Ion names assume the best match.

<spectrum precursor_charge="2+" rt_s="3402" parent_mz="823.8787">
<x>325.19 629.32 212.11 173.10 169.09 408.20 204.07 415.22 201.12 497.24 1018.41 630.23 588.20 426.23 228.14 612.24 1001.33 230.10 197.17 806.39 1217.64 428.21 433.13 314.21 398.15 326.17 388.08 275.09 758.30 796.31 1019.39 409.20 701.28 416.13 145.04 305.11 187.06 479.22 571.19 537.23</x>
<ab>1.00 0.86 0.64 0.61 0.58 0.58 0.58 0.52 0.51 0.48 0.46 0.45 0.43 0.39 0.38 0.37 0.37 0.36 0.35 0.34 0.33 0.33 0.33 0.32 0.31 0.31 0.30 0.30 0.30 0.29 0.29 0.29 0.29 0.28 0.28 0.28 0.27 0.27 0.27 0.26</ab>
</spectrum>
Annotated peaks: 204.07: y2 +AN, 305.11: y3 +T, 433.13: y4 +Q, 629.32: y6 +PV, 201.12: b2 +AE, 314.21: b3 +L, 428.21: b4 +N, 588.20: b5 +C[+57.0215], 701.28: b6 +L, 1018.41: b9 +GME, 187.06: y2-17, 571.19: b5-17, 173.10: a2, 758.30: b7 or y7, 630.23: y6+i, 1019.39: b9+i
First choice: AELNC[+57.0215]LGMEPVQTAN
Est. probability: 0.99
Theoretical neutral mass: 1645.7440 Da
Matched intensity: 41%
Backbone bonds with an ion: 9 of 14
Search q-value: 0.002
From protein: Chromodomain-helicase-DNA-binding protein 8 (CHD8, Q9HCK8)
Residues: 2374-2388
Observed mass: 1645.743 Da
Cleavage: one end was not made by the enzyme
Residues whose order the peaks leave open: A1-E2, G7-E9, P10-V11, A14-N15

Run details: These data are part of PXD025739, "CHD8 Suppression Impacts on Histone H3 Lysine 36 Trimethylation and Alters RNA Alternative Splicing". The sample originates from Homo sapiens. Sample details: strain: iPSC-derived neural progenitor line GM8330-8; material: nuclear fraction; treatment: CHD8 immunoprecipitation (antibody NB100-60417, N-terminal); extract: co-immunoprecipitate, in-gel trypsin digest. Digestion enzyme: trypsin. MS/MS on Orbitrap Fusion, fragmentation by HCD. Fragments were measured at unit resolution, so match them within 0.5 m/z.